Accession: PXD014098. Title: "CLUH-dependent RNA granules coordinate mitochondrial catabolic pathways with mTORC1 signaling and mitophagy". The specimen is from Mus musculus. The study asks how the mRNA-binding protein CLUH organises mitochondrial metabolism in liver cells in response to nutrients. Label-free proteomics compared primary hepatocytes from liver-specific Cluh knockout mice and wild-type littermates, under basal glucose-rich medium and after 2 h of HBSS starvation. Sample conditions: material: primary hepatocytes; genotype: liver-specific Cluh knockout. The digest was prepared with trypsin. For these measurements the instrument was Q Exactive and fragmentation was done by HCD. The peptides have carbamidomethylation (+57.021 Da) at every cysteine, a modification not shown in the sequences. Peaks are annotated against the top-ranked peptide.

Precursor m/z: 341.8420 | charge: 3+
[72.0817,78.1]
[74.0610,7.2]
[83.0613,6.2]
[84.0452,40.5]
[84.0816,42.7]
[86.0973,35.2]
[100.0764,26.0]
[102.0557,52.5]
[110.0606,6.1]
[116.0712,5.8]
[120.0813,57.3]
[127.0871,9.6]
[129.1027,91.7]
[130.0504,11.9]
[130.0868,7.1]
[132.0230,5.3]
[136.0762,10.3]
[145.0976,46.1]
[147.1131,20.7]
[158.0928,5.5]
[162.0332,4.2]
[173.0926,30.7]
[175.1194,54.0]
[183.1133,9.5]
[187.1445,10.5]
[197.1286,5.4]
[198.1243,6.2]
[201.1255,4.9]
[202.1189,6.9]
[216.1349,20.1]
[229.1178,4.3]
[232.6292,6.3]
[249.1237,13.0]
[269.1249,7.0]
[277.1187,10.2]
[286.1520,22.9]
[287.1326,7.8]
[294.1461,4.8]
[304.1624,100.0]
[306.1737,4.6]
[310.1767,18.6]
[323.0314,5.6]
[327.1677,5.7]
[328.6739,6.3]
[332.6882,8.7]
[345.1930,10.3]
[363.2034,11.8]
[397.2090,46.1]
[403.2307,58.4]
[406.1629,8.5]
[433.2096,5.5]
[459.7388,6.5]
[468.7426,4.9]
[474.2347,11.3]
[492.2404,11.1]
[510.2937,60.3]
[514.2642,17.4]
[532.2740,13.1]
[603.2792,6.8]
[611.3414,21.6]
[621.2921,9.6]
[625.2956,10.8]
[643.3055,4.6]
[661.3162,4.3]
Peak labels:
- 304.1624: y2+
- 72.0817: imm. V
- 403.2307: y3+
- 120.0813: imm. F
- 175.1194: y1+
- 102.0557: imm. E
- 84.0816: imm. K-NH3
- 84.0452: imm. E-H2O
- 286.1520: y2-H2O+
- 216.1349: b2+
- 514.2642: y4-H2O+
- 532.2740: y4+
- 249.1237: FE-CO internal
- 363.2034: b3+
- 474.2347: b4-H2O+
- 345.1930: b3-H2O+
- 277.1187: FE internal
- 621.2921: b5+
- 406.1629: FEE internal
- 287.1326: y2-NH3+
- 202.1189: y3++
- 603.2792: b5-H2O+
- 459.7388: y7-H2O++
- 198.1243: b2-H2O+
- 158.0928: y1-NH3+
- 201.1255: EV-CO internal
- 468.7426: y7++
- 643.3055: y5-H2O+
- 661.3162: y5+
- 229.1178: EV internal
Sequence: SKFEEVER - 99%
Formula: C44H70N12O16
Share of listed intensity explained: 55%
Taxon: Mus musculus
Measured neutral mass: 1022.504 Da